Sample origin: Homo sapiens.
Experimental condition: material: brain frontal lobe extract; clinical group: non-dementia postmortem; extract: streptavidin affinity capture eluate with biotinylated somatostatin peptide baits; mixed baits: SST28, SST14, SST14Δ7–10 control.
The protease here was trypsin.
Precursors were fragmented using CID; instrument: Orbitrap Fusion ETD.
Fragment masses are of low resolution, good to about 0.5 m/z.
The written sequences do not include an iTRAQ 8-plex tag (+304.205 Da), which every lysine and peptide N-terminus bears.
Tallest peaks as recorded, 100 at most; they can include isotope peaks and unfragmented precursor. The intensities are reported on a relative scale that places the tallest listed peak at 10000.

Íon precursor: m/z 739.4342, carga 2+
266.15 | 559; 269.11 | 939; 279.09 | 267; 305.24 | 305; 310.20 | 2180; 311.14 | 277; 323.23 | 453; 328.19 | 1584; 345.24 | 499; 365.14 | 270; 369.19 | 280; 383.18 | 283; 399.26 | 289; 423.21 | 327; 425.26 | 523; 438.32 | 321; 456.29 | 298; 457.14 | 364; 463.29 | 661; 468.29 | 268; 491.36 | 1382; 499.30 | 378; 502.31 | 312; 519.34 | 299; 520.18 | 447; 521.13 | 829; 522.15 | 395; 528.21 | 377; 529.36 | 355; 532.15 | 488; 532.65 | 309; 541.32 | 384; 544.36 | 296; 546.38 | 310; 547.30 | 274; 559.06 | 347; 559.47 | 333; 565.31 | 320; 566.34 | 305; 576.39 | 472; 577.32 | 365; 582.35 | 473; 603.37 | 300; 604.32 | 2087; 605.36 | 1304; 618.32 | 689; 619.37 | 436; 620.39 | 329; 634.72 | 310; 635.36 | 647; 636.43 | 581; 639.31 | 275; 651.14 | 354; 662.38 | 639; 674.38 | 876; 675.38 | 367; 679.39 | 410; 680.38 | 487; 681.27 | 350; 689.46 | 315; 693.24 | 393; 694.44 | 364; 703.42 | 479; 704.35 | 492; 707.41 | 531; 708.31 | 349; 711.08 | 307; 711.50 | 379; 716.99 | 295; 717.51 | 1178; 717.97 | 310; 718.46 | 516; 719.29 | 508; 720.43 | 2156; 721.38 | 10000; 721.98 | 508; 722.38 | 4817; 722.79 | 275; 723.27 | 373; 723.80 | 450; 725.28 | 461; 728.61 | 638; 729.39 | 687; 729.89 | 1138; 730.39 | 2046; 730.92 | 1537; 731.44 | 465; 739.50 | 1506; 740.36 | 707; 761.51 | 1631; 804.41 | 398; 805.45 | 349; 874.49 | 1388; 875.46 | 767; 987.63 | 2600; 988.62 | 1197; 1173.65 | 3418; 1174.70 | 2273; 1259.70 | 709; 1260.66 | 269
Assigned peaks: 674.38 (y6); 761.51 (y7); 874.49 (y8); 987.63 (y9); 491.36 (b1); 604.32 (b2); 717.51 (b3); 988.62 (b6); 1173.65 (b8-NH3); 463.29 (a1); 576.39 (a2); 689.46 (a3); 730.39 (precursor-H2O 2+); 675.38 (y6 iso1); 875.46 (y8 iso1); 1174.70 (b8-NH3 iso1)
Assignment: WLLSPSTTLR
Match probability: 98%
Mods: only the fixed ones | Calculated mass: 1476.8607 Da | Error: -4.6 ppm | Intensity explained: 28% | Bond coverage: 5 of 9 | Species: Homo sapiens | Observed mass: 1476.854 Da | Stretches of unproven order: P5-S6, T7-R10